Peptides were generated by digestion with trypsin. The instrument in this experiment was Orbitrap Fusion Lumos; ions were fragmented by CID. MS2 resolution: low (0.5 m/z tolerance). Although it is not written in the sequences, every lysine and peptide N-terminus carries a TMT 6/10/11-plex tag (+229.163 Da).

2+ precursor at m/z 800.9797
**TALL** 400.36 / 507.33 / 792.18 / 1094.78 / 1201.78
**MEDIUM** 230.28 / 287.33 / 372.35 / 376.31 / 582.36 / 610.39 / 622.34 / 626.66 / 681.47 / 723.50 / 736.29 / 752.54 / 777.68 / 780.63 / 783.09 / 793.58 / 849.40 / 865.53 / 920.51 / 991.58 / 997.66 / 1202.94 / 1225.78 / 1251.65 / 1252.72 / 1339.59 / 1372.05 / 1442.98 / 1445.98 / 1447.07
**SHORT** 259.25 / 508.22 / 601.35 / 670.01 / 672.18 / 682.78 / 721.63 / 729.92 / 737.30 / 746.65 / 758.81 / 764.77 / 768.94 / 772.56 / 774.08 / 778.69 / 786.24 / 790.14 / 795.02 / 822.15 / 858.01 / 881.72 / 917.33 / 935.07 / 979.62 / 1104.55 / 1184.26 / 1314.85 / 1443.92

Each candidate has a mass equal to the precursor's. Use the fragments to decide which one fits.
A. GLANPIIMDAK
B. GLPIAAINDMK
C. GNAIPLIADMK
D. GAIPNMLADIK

B
Matches among the b and y ions: 9 for A, 20 for B, 11 for C and 7 for D.

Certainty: 99%
Fragment annotation:
a1	259.25
b1	287.33
a2	372.35
y1	376.31
b2	400.36
y2	507.33
y2 isotope	508.22
a4	582.36
y9++	601.35
b4	610.39
y3	622.34
b5	681.47
y4	736.29
y4 isotope	737.30
b6	752.54
precursor-H2O++	792.18
y5	849.40
b7	865.53
y6	920.51
b8	979.62
y7	991.58
b9	1094.78
y9	1201.78
y9 isotope	1202.94
b10	1225.78
y10	1314.85